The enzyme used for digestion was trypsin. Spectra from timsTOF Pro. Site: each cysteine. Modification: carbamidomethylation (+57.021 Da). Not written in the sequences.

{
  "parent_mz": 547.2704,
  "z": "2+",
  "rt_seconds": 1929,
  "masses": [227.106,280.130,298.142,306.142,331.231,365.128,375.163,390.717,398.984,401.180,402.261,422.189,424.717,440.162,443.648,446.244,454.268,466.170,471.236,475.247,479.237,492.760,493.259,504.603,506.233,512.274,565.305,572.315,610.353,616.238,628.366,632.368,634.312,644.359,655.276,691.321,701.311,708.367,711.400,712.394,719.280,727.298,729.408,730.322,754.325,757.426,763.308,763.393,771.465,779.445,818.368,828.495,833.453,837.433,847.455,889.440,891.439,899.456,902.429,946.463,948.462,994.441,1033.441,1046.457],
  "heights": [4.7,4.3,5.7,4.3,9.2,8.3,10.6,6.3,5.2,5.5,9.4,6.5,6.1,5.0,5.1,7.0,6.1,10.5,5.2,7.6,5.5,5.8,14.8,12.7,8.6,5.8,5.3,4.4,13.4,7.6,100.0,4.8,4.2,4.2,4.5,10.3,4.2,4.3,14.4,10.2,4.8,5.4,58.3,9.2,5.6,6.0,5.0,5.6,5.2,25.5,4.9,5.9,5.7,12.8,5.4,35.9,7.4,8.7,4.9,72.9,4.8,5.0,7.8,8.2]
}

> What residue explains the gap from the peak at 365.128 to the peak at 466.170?
Peak-to-peak difference 101.042; matches threonine (T), residue mass 101.048.

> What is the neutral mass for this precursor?
That works out to 1092.526 Da: (m/z − 1.00728) × 2.

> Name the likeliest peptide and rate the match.
FGCTPEALAK
Match confidence: 99%
Close rivals: none

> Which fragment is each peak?
y(3) 331.231
y(6) 628.366
y(7) 729.408
y(8) 889.440
y(9) 946.463
b(3) 365.128
b(4) 466.170
b(7) 763.308
y(6)-H2O 610.353
y(7)-H2O 711.400
y(7)-NH3 712.394

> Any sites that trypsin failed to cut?
There are none.

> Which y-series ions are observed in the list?
y3, y6, y7, y8 and y9.

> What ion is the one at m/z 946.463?
m/z 946.463 is assigned as y(9), that is, the last 9 residues (GCTPEALAK), charge 1+.